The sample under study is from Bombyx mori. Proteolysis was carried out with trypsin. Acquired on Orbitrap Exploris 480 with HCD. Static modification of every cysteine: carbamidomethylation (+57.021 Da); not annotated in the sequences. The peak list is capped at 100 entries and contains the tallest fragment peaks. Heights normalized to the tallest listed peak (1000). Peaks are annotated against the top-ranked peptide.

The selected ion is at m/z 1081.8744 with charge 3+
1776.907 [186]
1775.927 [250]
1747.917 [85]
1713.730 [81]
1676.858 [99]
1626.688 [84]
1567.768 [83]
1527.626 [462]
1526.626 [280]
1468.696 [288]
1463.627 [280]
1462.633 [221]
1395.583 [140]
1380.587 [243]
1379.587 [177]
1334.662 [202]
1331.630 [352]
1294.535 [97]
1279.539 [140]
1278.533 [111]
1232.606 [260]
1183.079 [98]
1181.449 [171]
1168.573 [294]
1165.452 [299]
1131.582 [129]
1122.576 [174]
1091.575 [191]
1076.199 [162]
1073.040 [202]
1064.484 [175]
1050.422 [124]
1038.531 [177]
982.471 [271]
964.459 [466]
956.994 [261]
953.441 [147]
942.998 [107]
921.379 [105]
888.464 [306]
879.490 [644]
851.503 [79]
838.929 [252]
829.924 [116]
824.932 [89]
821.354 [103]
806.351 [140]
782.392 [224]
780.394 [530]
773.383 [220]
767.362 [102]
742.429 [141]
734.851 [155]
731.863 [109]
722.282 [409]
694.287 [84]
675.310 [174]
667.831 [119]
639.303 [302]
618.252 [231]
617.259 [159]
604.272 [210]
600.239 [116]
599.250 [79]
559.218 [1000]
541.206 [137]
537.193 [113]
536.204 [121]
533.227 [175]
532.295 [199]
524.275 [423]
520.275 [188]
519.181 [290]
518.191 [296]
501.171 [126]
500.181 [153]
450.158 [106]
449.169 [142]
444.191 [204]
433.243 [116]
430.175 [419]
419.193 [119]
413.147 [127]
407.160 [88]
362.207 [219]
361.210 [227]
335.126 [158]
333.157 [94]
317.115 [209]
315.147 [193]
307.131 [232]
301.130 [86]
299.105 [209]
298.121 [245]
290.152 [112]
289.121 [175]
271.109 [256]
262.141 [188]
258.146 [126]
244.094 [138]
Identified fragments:
mz,ion
258.146,y2-NH3+
362.207,y3+
419.193,internal-PYSA
433.243,y4+
520.275,y5+
532.295,b4+
667.831,b11++
731.863,b12++
734.851,y12++
742.429,b6+
773.383,b13-H2O++
780.394,y7+
782.392,b13++
829.924,b14-H2O++
838.929,b14++
879.490,b7+
888.464,b15++
956.994,b16++
964.459,y8-H2O+
982.471,y8+
1038.531,b17++
1073.040,b18-H2O++
1076.199,parent-NH3+++
1091.575,b9+
1122.576,b19-H2O++
1131.582,b19++
1168.573,y10+
1183.079,y20++
1232.606,b20++
1331.630,y11+
1334.662,b11+
1468.696,y12+
1567.768,y13+
1676.858,b14+
1747.917,a15+
1775.927,b15+
Candidate: FRVEPLHPDQDQTLVHYSVW(ox)PYSASQK, probable
PTMs: oxidation on W20
Precursor error: +7.0 ppm
Matched intensity: 39%
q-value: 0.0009
Precursor neutral mass: 3242.601 Da
Order taken from the database: F1-E4, P5-L6, P8-D9, Q10-D11, S18-V19, P21-Y22, S25-K27